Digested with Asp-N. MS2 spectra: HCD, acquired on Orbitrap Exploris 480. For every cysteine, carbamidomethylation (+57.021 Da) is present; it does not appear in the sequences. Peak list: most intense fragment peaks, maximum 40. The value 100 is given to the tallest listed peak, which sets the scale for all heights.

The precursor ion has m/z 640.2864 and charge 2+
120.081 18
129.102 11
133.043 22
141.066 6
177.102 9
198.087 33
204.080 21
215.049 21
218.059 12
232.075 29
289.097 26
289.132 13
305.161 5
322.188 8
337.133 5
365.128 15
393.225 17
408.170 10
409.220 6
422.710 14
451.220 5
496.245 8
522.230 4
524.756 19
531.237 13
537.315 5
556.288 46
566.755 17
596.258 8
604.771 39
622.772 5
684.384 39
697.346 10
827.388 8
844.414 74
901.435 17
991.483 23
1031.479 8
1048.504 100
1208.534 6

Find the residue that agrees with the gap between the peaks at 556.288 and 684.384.
The gap is 128.096, which matches lysine (K), residue mass 128.095.

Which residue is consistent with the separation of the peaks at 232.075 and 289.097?
Gap of 57.022 observed, consistent with residue mass 57.021 for glycine (G).

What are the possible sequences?
1. ACGFCKYARF [0.99]

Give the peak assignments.
y8+ at 1048.504 | y6+ at 844.414 | y4+ at 556.288 | y9++ at 604.771 | y5+ at 684.384 | b2+ at 232.075 | b3+ at 289.097 | y7+ at 991.483 | imm C(cam) at 133.043 | a2+ at 204.080 | y8++ at 524.756 | imm F at 120.081 | y3+ at 393.225 | int CGF at 365.128 | y6++ at 422.710 | int CK at 289.132 | int CG at 218.059 | y7++ at 496.245 | y6-NH3+ at 827.388 | y8-NH3+ at 1031.479 | y2+ at 322.188 | y9-NH3++ at 596.258 | y9+ at 1208.534 | y2-NH3+ at 305.161

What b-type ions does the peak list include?
b2 and b3.

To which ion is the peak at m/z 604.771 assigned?
That's y9++ at m/z 604.771, in other words the last 9 residues (CGFCKYARF), charge 2+.